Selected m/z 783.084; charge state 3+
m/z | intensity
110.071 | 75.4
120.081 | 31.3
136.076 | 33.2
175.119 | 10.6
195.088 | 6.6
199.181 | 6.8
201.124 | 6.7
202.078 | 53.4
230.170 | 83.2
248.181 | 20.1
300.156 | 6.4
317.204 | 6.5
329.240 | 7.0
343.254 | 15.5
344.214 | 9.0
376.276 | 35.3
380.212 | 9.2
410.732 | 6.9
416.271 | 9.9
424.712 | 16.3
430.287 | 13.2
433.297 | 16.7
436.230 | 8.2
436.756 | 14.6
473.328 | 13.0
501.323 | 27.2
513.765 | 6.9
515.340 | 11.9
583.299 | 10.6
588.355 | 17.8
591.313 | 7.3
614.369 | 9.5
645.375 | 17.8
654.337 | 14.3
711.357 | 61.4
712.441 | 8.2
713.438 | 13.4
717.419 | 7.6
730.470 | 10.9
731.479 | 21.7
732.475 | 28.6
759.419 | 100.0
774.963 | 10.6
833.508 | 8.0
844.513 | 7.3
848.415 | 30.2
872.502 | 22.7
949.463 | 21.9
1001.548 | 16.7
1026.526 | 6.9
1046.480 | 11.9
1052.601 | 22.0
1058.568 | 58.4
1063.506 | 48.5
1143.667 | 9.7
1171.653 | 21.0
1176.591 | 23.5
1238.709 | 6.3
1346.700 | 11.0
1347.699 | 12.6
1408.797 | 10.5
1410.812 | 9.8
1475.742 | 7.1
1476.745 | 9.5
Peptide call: [+229.1629]-SLASGNIEGLINTHGAFGFGR
Confidence in the match: 99%
Lower-ranked matches: nothing close
Molecular formula: C101[13C]4H164N29[15N]O31 | Share of listed intensity explained: 64% | Source protein: cytochrome-c oxidase (ccoN, A0A411DP13)
What each peak is: y1 = 175.119, y4 = 436.230, y5 = 583.299, y6 = 654.337, y7 = 711.357, y8 = 848.415, y8++ = 424.712, y9 = 949.463, y10 = 1063.506, y11 = 1176.591, y13 = 1346.700, y14 = 1475.742, b1 = 317.204, b2 = 430.287, b3 = 501.323, b4 = 588.355, b5 = 645.375, b6 = 759.419, b7 = 872.502, b8 = 1001.548, b9 = 1058.568, b10 = 1171.653, y10-NH3 = 1046.480, a3 = 473.328, a7 = 844.513, internal HG = 195.088, internal IEG = 300.156, immonium H = 110.071, immonium F = 120.081, whole tag = 230.170, y13 M+1 = 1347.699, y14 M+1 = 1476.745

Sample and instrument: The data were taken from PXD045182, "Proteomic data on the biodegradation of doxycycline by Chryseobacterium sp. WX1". organism=Chryseobacterium sp. P567. Sample conditions: strain: WX1; material: cells; time: 24 h; medium: doxycycline degradation medium. Digestion of the proteins employed trypsin. The peptide ions were fragmented by HCD; the mass spectrometer was Orbitrap Exploris 480.